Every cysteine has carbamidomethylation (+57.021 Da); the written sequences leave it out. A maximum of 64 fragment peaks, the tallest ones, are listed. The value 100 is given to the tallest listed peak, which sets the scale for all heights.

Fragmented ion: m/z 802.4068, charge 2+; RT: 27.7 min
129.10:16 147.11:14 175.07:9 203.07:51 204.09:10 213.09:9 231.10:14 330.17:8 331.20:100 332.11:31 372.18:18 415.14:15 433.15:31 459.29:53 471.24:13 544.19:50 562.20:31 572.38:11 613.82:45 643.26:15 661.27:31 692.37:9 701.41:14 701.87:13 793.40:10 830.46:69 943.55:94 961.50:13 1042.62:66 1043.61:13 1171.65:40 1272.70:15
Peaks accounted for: 129.10: y1-H2O, 147.11: y1, 175.07: a2, 203.07: b2, 213.09: internal-ET-H2O, 231.10: internal-ET, 330.17: internal-TEV, 331.20: y3, 332.11: b3, 372.18: internal-IEE, 415.14: b4-H2O, 433.15: b4, 459.29: y4, 471.24: internal-EVIE, 544.19: b5-H2O, 562.20: b5, 572.38: y5, 643.26: b6-H2O, 661.27: b6, 692.37: y12-H2O²⁺, 701.41: y6, 793.40: prec-H2O²⁺, 830.46: y7, 943.55: y8, 1042.62: y9, 1171.65: y10, 1272.70: y11
Peptide matches:
- SDETEVIEEIKPSK (99%)
Formula: C68H114N16O28; Calculated monoisotopic mass: 1602.7988 Da; Mass error: +0.1 ppm; Matched intensity: 90%; Bonds covered: 11 of 13; Protein: Translocation protein SEC62 (NEZAVI_LOCUS7002, A0A9P0MNN4); Position in protein: 11-24; Residues whose order the peaks leave open: S1-D2, P12-S13

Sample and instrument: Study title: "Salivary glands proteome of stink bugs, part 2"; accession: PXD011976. organism=Nezara viridula. The sample: material: salivary glands; sex and stage: mature female; extract: soluble protein extract, trypsin digest. Protease for the digest: trypsin. MS/MS acquired on Q Exactive Plus.